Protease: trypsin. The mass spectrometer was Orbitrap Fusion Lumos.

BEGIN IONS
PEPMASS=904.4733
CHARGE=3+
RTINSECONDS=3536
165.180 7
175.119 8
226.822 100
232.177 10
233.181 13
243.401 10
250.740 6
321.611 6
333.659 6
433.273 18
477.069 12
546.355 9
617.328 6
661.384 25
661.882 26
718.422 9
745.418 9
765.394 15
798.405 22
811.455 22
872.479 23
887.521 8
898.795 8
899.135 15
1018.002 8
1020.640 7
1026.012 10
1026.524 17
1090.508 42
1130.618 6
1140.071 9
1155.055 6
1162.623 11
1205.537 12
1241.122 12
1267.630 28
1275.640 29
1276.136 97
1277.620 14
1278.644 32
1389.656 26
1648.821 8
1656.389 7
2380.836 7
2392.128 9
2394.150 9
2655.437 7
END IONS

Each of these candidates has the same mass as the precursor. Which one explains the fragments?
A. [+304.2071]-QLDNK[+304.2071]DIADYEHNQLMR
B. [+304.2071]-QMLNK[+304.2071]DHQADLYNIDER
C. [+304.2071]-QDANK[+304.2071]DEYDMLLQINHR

A, which is [+304.2071]-QLDNK[+304.2071]DIADYEHNQLMR. Ion types: b and y; matched: 13 for A, 4 for B and 3 for C.

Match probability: 99%
Interpreted peaks: 175.119: y1, 433.273: b1, 546.355: b2, 661.384: b3, 661.882: b6^2, 718.422: b7^2, 798.405: y6, 811.455: b9^2, 898.795: p-17^3, 899.135: p-17^3 M+1, 1026.012: y14^2, 1090.508: y8, 1140.071: y16^2, 1205.537: y9, 1389.656: y11